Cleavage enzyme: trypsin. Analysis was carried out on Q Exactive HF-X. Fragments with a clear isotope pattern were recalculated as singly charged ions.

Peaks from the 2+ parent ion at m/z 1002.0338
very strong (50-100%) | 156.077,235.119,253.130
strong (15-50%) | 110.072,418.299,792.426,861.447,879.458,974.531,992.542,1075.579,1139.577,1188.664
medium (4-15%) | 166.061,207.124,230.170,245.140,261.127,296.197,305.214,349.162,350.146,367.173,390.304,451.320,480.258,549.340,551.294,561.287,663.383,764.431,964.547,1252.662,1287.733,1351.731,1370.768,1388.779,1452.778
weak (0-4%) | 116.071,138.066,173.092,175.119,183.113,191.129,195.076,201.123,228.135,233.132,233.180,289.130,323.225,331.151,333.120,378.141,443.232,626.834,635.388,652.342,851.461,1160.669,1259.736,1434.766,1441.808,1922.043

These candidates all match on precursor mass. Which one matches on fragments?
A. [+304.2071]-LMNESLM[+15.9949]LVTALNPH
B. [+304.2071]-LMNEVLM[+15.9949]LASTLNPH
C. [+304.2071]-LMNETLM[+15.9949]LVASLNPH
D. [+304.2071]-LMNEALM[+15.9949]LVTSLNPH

It is A, [+304.2071]-LMNESLM[+15.9949]LVTALNPH. b and y ions that find a matching peak: 16 for A, 8 for B, 8 for C and 8 for D.

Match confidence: 99%
What each peak is: 110.072 [Imm-H] | 138.066 [y1-H2O] | 156.077 [y1] | 173.092 [internal TA] | 183.113 [internal SL-H2O] | 201.123 [internal SL] | 228.135 [internal LN] | 233.132 [internal LM[+15.9949]-CO] | 235.119 [y2-H2O] | 253.130 [y2] | 261.127 [internal LM[+15.9949]] | 305.214 [cleaved tag] | 349.162 [y3-H2O] | 350.146 [y3-NH3] | 367.173 [y3] | 390.304 [a1] | 418.299 [b1] | 480.258 [y4] | 549.340 [b2] | 551.294 [y5] | 635.388 [a3] | 652.342 [y6] | 663.383 [b3] | 764.431 [a4] | 792.426 [b4] | 851.461 [a5] | 861.447 [b5-H2O] | 879.458 [b5] | 964.547 [a6] | 974.531 [b6-H2O] | 992.542 [b6] | 1075.579 [b7-CH4SO] | 1139.577 [b7] | 1188.664 [b8-CH4SO] | 1252.662 [b8] | 1287.733 [b9-CH4SO] | 1351.731 [b9] | 1388.779 [b10-CH4SO] | 1434.766 [b10-H2O] | 1452.778 [b10]